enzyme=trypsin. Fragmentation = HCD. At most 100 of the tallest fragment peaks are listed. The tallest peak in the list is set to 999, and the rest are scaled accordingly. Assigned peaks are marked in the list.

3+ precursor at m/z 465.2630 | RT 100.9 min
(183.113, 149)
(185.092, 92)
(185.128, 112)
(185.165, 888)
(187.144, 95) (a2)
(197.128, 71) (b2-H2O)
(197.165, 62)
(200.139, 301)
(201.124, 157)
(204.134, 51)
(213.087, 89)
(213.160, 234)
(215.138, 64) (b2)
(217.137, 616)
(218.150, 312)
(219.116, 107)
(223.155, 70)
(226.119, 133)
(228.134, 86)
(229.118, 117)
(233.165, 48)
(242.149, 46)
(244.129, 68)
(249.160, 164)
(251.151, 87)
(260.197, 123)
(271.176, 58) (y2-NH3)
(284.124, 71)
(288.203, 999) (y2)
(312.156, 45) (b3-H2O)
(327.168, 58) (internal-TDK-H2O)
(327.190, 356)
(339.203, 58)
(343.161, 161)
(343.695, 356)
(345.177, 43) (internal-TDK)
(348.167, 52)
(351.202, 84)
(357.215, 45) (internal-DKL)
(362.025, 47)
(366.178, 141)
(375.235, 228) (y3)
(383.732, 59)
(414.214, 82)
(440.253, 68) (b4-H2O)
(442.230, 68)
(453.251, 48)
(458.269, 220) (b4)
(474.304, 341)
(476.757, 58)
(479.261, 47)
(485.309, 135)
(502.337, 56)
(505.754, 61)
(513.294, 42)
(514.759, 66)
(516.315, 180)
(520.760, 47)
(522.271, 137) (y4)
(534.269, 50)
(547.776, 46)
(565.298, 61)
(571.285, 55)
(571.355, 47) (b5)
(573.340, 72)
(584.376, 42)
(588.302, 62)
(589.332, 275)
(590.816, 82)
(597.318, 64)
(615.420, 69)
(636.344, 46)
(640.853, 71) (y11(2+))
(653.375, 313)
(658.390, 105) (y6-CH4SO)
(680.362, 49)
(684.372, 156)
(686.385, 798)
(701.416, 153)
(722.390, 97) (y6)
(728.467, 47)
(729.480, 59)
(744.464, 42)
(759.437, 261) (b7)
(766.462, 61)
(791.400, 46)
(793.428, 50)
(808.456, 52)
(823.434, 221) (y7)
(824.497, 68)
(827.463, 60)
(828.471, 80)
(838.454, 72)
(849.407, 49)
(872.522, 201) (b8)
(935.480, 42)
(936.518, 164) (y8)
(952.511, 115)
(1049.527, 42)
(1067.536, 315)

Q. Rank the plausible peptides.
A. ITDKLTSLM(ox)SLR - firm
Likely co-fragmented peptide: YLHLDLR (2+), giving b3 414.21, y4 516.32, y5 653.38, y6 766.46